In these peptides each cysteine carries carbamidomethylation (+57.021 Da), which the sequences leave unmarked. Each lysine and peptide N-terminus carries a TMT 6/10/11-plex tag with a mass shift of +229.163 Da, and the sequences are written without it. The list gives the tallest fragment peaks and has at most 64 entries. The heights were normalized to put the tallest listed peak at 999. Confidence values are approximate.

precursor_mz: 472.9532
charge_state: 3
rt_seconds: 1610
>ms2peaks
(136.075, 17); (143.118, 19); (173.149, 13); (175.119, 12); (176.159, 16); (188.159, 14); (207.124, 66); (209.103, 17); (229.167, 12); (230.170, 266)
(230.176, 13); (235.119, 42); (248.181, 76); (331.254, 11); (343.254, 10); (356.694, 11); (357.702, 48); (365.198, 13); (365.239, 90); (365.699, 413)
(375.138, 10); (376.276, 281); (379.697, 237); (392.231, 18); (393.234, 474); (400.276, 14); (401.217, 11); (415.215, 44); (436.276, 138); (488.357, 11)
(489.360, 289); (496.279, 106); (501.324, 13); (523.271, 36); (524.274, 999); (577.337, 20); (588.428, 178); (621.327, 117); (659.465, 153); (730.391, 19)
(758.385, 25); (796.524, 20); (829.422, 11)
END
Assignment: YMPHAVLK
Estimated confidence: 0.99
Mods: only the fixed ones; Error: +0.9 ppm; Intensity explained: 78%; Bonds covered: 7 of 7; Protein's organism: Rattus norvegicus; Measured neutral mass: 1415.838 Da; Order taken from the database: none
Assigned peaks: 136.075 = imm(Y) | 207.124 = int PH-CO | 209.103 = int HA | 230.170 = whole tag | 235.119 = int PH | 365.239 = a1 | 376.276 = y1 | 379.697 = b4++ | 393.234 = b1 | 415.215 = b5++ | 489.360 = y2 | 496.279 = a2 | 524.274 = b2 | 588.428 = y3 | 621.327 = b3 | 659.465 = y4 | 730.391 = a4 | 758.385 = b4 | 796.524 = y5 | 829.422 = b5

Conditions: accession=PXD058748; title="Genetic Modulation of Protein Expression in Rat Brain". Sampled organism(s): Rattus norvegicus. Conditions of this sample: material: whole brain. Peptides were generated by digestion with trypsin. Fragmentation was carried out by HCD, with Orbitrap Fusion as the instrument.